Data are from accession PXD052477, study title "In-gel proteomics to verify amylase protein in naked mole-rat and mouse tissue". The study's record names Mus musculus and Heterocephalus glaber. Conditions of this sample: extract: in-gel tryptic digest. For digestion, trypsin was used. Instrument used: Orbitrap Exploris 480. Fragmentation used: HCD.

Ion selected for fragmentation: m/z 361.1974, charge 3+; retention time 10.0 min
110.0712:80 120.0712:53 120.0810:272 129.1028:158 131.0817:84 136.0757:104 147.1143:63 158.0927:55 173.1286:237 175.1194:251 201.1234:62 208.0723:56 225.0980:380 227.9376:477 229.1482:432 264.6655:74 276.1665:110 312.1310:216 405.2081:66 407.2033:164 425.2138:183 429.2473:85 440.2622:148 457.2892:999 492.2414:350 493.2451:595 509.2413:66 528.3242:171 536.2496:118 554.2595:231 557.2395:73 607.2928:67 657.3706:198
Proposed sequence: SHSLEAPGKR
Estimated confidence: 99%
Modified residues: none
Formula: C45H76N16O15
Calculated monoisotopic mass: 1080.5676 Da
Error: +2.6 ppm
Intensity explained: 62%
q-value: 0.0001
Order not shown by the fragments: S1-H2, P7-K9
Marked peaks: 175.12: y1 | 457.29: y4 | 229.15: y4^2+ | 528.32: y5 | 264.67: y5^2+ | 657.37: y6 | 429.25: y8^2+ | 225.10: b2 | 312.13: b3 | 425.21: b4 | 554.26: b5 | 158.09: y1-NH3 | 440.26: y4-NH3 | 407.20: b4-H2O | 536.25: b5-H2O | 607.29: b6-H2O | 173.13: int SL-CO | 201.12: int SL | 110.07: imm(H)